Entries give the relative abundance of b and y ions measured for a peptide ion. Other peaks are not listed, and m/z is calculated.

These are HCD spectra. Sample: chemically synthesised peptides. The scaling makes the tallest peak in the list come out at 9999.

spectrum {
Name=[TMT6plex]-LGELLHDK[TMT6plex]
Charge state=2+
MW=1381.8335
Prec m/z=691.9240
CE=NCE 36
Product m/z,RelativeIntensity,Annotation
343.254,2199,b1
376.276,9999,y1
400.276,600,b2
491.303,3100,y2
520.801,500,y7++
529.318,4599,b3
628.362,4399,y3
642.402,4399,b4
741.446,2400,y4
755.486,4599,b5
854.530,1899,y5
892.545,1400,b6
983.572,200,y6
1007.572,4499,b7
1040.594,2800,y7
}

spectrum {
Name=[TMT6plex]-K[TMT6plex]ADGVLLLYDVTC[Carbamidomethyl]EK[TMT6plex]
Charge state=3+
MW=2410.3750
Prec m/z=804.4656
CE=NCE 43
Product m/z,RelativeIntensity,Annotation
294.218,300,b1++
329.736,200,b2++
333.178,200,y3++
376.276,4199,y1
387.250,7001,b3++
415.760,5497,b4++
465.295,9999,b5++
505.318,1800,y2
521.837,8798,b6++
578.379,2900,b7++
587.428,700,b1
634.921,400,b8++
658.465,300,b2
665.349,1800,y3
766.397,1899,y4
773.492,1400,b3
773.966,200,b10++
830.514,1100,b4
865.465,600,y5
929.582,1400,b5
980.492,500,y6
1042.666,1000,b6
1143.555,300,y7
1155.750,200,b7
}

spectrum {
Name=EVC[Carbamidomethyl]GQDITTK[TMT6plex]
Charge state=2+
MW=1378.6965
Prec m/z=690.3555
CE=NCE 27
Product m/z,RelativeIntensity,Annotation
376.276,2400,y1
389.149,1100,b3
477.323,3601,y2
574.229,1300,b5
576.300,4099,y8++
578.371,9999,y3
689.256,800,b6
691.455,2400,y4
802.340,800,b7
806.482,4699,y5
991.562,2700,y7
}

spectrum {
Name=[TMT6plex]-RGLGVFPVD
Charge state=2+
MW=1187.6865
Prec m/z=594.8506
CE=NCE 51
Product m/z,RelativeIntensity,Annotation
233.113,1700,y2
307.203,6201,b4++
330.166,1300,y3
356.737,1000,b5++
386.271,3100,b1
443.293,800,b2
556.377,1400,b3
613.398,9999,b4
712.467,3798,b5
859.535,700,b6
}